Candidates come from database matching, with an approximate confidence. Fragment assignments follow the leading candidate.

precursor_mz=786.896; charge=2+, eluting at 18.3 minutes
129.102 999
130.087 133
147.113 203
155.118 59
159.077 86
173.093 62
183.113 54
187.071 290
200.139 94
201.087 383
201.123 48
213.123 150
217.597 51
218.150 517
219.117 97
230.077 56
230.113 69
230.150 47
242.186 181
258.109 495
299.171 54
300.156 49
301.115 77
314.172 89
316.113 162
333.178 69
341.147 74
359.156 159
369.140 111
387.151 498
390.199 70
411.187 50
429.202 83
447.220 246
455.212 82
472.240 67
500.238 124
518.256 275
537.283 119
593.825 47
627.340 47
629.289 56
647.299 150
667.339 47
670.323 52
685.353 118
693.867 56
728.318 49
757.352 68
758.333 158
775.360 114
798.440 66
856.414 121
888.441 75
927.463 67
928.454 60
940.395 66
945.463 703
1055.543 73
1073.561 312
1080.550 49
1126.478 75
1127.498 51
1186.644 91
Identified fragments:
147.113 y1 +K
218.150 y2 +A
333.178 y3 +D
390.199 y4 +G
447.220 y5 +G
518.256 y6 +A
647.299 y7 +E
775.360 y8 +Q
888.441 y9 +I
945.463 y10 +G
1073.561 y11 +K
537.283 y11 2+
1186.644 y12 +L
593.825 y12 2+
693.867 y14 2+ +AE
187.071 b2 +AD
258.109 b3 +A
387.151 b4 +E
500.238 b5 +L
685.353 b7 +KG
798.440 b8 +I
1055.543 b10 +QE
129.102 y1-H2O
130.087 y1-NH3
200.139 y2-H2O
201.123 y2-NH3
629.289 y7-H2O
757.352 y8-H2O
758.333 y8-NH3
927.463 y10-H2O
369.140 b4-H2O
667.339 b7-H2O
159.077 a2
230.113 a3
359.156 a4
472.240 a5
173.093 int(AE-CO)
201.087 int(AE)
230.077 int(GGD)
242.186 int(LK)
299.171 int(GIQ)
301.115 int(AGGD)
314.172 int(AEL)
316.113 int(DAE)
Peptide: ADAELKGIQEAGGDAK [very strong]
Modifications: none
Elemental formula: C65H109N19O26
Theoretical neutral mass: 1571.7791 Da
Share of listed intensity explained: 85%
Backbone bonds with an ion: 14 of 15
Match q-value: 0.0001
Observed mass: 1571.777 Da
Termini: one end was not made by the enzyme

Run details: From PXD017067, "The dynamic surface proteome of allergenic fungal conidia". Experimental condition: organism: Alternaria alternata; material: resting conidia. The digesting enzyme was trypsin. Measurements were performed with Q Exactive as the instrument.